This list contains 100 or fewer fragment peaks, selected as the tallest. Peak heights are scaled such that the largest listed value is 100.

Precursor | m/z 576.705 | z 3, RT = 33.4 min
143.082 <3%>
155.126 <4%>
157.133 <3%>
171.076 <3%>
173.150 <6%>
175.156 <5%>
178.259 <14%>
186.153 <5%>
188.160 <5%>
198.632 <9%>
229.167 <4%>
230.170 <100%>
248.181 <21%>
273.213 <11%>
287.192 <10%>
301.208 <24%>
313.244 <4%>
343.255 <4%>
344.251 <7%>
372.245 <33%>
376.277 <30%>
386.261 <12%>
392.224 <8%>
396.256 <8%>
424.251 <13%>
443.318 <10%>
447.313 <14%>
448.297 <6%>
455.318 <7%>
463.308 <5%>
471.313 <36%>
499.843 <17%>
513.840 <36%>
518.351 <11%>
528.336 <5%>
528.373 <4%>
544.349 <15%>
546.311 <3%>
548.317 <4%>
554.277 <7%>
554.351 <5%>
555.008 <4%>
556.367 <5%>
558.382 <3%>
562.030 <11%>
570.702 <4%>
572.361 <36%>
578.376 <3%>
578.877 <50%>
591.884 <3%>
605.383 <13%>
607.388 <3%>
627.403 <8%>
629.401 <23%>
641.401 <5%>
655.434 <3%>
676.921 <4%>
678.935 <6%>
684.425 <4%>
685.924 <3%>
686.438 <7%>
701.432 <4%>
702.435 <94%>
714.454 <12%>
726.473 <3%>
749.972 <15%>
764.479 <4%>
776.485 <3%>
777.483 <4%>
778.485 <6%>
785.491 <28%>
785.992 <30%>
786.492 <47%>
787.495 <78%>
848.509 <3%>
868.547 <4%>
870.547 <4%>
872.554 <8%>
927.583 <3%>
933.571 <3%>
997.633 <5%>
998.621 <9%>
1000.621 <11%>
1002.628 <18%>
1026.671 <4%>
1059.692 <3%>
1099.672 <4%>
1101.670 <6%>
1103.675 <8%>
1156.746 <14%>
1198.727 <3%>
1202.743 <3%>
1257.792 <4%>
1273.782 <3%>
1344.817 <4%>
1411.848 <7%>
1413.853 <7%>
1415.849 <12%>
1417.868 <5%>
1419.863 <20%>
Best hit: (tmt)-AAVTPK(tmt)PSAAK(tmt)
Assignment confidence: firm
PTMs: a TMT 6/10/11-plex tag on the N-terminus, a TMT 6/10/11-plex tag on K6 and a TMT 6/10/11-plex tag on K11
Chemical formula: C70[13C]12H141N16[15N]3O20
Calculated mass: 1727.0914 Da
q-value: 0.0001
Order taken from the database: none
Fragment assignments: y1 at 376.277 | y2 at 447.313 | y3 at 518.351 | y4 at 605.383 | y5 at 702.435 | y6 at 1059.692 | y7 at 1156.746 | y7^2+ at 578.877 | y8 at 1257.792 | y8^2+ at 629.401 | y9^2+ at 678.935 | y10^2+ at 714.454 | b1 at 301.208 | b2 at 372.245 | b3 at 471.313 | b4 at 572.361 | b6 at 1026.671 | b6^2+ at 513.840 | b9^2+ at 641.401 | b10^2+ at 676.921 | y5-18 at 684.425 | b4-18 at 554.351 | a1 at 273.213 | a2 at 344.251 | a3 at 443.318 | precursor-18^3+ at 570.702 | internal AA at 143.082 | internal PK(tmt) at 455.318 | internal TPK(tmt) at 556.367 | internal VTPK(tmt) at 655.434 | tag ion at 230.170

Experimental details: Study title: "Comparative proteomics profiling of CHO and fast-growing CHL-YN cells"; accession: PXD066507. The sample was obtained from Cricetulus griseus. Sample details: tmt channels: CHO-K1-IgG cells, CHL-YN-IgG cells, lung tissue (triplicates); fraction: 24. The proteins underwent trypsin digestion. Peptides were fragmented with HCD and the spectra were recorded on Orbitrap Fusion Lumos.